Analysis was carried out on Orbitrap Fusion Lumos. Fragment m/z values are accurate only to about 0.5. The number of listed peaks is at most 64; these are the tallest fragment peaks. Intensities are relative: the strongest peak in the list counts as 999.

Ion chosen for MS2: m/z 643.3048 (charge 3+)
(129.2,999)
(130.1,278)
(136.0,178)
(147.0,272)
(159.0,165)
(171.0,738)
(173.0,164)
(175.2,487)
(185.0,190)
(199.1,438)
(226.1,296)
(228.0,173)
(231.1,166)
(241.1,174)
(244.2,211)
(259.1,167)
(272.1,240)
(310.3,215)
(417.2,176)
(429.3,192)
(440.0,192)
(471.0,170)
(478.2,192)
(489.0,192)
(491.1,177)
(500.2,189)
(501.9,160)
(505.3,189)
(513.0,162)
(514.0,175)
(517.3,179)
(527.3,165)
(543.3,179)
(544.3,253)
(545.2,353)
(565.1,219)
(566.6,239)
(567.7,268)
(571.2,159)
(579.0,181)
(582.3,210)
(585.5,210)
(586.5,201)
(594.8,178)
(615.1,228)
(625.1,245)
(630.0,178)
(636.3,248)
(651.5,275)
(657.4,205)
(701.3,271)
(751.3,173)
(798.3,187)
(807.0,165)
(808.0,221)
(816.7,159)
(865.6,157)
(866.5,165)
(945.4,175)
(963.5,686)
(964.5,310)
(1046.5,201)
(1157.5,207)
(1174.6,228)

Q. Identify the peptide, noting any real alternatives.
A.
1. VVETVKQT(ph)PTEASSSER, high

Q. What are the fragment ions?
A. 171.0 (a2) | 175.2 (y1) | 199.1 (b2) | 429.3 (b4) | 478.2 (y4) | 582.3 (b10 2+) | 636.3 (y6) | 865.6 (y15 2+) | 945.4 (y9-H2O) | 963.5 (y9) | 964.5 (y9 isotope) | 1046.5 (y10-H3PO4)

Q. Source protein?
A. TSC22 domain family protein 1 (Tsc22d1, P62500), residues 452 to 468.

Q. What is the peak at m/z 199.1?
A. m/z: 199.1 | Ion: b2 | Description: the first 2 residues (VV), charge 1+

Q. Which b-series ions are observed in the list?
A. b2, b4 and b10.

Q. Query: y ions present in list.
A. y1, y4, y6, y9 and y15.